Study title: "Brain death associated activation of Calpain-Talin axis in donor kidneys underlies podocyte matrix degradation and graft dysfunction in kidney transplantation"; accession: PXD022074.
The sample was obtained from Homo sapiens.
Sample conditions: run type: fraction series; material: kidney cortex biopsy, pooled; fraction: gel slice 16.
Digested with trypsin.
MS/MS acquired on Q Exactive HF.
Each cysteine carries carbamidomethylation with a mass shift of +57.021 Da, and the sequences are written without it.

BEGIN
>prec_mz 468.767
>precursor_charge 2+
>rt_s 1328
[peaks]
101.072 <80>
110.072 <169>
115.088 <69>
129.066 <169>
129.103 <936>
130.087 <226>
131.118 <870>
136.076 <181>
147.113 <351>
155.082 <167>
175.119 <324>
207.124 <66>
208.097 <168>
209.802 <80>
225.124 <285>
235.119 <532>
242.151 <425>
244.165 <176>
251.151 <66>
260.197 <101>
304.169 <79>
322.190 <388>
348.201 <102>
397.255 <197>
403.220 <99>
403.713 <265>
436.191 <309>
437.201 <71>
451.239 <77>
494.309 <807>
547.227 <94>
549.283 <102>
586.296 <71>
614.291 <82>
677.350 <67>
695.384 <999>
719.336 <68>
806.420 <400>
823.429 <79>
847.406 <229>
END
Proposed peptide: LQSNPHLK (confidence 99%)
Modified residues: none; Calculated mass: 935.5189 Da; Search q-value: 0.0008; Source protein: Aminoacylase-1 (ACY1, Q03154); Protein positions: 237-244; Species: Homo sapiens; Order not shown by the fragments: L1-Q2, S3-N4
Identified fragments:
147.113 y1
260.197 y2
397.255 y3
494.309 y4
695.384 y6
242.151 b2
129.103 y1-H2O
130.087 y1-NH3
806.420 y7-NH3
403.220 y7-H2O^2
403.713 y7-NH3^2
225.124 b2-NH3
207.124 internal PH-CO
235.119 internal PH
251.151 internal HL
348.201 internal PHL
436.191 internal SNPH
101.072 imm(Q)
110.072 imm(H)